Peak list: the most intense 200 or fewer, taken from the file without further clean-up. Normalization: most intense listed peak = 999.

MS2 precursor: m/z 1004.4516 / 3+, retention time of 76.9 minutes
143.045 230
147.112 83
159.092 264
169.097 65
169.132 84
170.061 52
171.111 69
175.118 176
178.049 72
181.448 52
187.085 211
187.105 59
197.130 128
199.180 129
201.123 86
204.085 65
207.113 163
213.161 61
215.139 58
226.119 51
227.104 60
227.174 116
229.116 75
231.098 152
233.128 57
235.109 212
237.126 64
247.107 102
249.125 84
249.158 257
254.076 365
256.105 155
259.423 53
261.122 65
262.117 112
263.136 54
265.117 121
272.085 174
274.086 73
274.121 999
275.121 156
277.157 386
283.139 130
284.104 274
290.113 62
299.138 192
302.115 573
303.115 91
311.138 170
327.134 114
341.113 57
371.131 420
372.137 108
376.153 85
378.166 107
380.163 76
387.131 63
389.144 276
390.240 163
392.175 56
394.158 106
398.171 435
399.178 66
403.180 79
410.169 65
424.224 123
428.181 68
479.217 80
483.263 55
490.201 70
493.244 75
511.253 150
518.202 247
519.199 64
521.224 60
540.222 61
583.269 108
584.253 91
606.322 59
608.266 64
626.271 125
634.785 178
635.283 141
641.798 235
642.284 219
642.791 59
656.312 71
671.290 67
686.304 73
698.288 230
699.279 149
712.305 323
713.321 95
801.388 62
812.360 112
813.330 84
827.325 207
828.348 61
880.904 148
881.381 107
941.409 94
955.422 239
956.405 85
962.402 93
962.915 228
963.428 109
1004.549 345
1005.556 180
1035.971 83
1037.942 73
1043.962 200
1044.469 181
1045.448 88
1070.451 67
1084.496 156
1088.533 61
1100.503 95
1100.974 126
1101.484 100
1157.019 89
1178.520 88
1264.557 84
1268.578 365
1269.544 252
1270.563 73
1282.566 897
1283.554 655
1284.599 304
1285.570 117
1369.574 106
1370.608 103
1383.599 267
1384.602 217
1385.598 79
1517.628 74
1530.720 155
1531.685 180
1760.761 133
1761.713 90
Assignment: DWSFYLLYYTEFTPTEKDEYAC[Propionamide]R (medium)
Fragment ions: 175.12 [y1]; 583.27 [y4]; 712.31 [y5]; 827.33 [y6]; 955.42 [y7]; 1282.57 [y10]; 641.80 [y10^2+]; 1383.60 [y11]; 1760.76 [y14]; 880.90 [y14^2+]; 1043.96 [y16^2+]; 1100.50 [y17^2+]; 1157.02 [y18^2+]; 302.12 [b2]; 389.14 [b3]; 699.28 [b5]; 812.36 [b6]; 403.18 [y3-NH3]; 584.25 [y9-H2O^2+]; 1264.56 [y10-H2O]; 284.10 [b2-H2O]; 371.13 [b3-H2O]; 518.20 [b4-H2O]; 1084.50 [b17-NH3^2+]; 274.12 [a2]; 378.17 [int(TEF)]; 390.24 [int(YLL)]; 394.16 [int(YTE)]; 398.17 [int(SFY)]; 410.17 [int(YYT-H2O)]; 424.22 [int(FYL)]; 428.18 [int(YYT)]; 511.25 [int(SFYL)]; 159.09 [imm. W]; 275.12 [a2 M+1]; 372.14 [b3-H2O M+1]; 399.18 [int(SFY) M+1]; 1044.47 [y16^2+ M+1]; 1384.60 [y11 M+1]; 1385.60 [y11 M+2]

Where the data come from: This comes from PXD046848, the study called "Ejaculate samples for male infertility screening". Material from Homo sapiens was analysed. The sample: material: whole ejaculate; clinical group: healthy normozoospermic fertile. Cleaved with trypsin. What were the spectra measured on? Q Exactive HF.